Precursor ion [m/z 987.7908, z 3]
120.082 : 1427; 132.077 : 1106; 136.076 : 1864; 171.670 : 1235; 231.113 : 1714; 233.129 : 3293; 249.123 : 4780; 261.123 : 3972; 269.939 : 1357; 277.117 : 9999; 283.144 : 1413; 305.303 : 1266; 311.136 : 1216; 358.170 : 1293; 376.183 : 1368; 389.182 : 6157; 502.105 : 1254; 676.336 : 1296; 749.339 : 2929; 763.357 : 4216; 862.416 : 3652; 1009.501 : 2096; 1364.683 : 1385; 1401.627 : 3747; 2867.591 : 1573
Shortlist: unknown

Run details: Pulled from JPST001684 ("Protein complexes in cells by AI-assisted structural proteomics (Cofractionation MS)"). Taxonomy: Bacillus subtilis subsp. subtilis str. 168. Experimental condition: strain: 168. Digestion was done with trypsin. Analysis was carried out on Q Exactive.